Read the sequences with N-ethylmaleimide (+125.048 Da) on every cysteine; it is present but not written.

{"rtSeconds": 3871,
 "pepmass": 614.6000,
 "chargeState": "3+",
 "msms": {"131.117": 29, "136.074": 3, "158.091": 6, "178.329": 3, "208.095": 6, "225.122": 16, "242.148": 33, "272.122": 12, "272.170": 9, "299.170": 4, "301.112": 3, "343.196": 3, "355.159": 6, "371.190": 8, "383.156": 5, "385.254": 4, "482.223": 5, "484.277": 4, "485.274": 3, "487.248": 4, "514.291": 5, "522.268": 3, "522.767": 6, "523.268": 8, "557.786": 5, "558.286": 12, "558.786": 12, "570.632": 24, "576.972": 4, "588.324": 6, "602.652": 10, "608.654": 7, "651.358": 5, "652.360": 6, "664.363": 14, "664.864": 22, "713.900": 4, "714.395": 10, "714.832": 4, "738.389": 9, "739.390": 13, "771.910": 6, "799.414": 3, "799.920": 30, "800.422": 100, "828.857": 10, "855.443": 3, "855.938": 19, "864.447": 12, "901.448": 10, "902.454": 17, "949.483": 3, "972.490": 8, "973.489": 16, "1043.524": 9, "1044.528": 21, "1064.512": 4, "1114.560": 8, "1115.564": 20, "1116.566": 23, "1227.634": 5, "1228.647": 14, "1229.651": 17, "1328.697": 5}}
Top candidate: NACGSGYDFDVYLHR
How sure: fairly high, 90%
Monoisotopic mass: 1840.7839 Da; Share of listed intensity explained: 5%; Bonds covered: 5 of 14; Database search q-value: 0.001; Stretches of unproven order: N1-A2, G4-Y7, F9-V11, Y12-R15
Peak assignments: 136.074 -> Y immonium, 158.091 -> a2, 588.324 -> y4, 714.832 -> y12 2+, 828.857 -> y13 2+, 949.483 -> y7, 1064.512 -> y8
Looks chimeric with: LQGDVVLAAAYSHELPR (3+), giving 242.148 -> b2, 272.170 -> y2, 299.170 -> b3, 385.254 -> y3, 651.358 -> y5, 738.389 -> y6, 901.448 -> y7, 972.490 -> y8, 1043.524 -> y9, 1114.560 -> y10

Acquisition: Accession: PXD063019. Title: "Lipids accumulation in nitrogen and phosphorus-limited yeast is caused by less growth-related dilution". The study's record names Yarrowia lipolytica and Rhodotorula toruloides. The digestion used trypsin. The fragments were produced by HCD.